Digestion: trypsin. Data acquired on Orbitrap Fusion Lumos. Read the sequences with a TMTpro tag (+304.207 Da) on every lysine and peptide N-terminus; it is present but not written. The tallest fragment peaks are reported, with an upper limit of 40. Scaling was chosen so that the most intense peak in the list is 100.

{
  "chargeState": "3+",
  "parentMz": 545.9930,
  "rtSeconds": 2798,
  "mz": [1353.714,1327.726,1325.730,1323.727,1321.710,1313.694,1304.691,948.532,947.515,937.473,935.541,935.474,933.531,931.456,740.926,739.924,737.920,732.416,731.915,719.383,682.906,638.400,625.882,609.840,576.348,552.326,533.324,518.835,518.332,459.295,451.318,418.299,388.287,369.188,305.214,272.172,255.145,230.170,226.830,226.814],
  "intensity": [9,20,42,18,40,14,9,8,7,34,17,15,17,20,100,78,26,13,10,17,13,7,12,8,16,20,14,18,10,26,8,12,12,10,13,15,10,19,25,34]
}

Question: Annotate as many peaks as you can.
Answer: y2 +PR 272.17; y5^2 +KVN 459.30; y7^2 +AD 552.33; y8^2 +D 609.84; b1 +I 418.30; b2 +D 533.32; b4 +AD 719.38; b5^2 +K 576.35; b6^2 +V 625.88; b7^2 +N 682.91; y2-17 255.15; y3-17 369.19; intact tag 305.21

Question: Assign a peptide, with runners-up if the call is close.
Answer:
#1 IDADKVNPR [almost certain]

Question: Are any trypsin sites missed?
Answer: 1, namely after K5.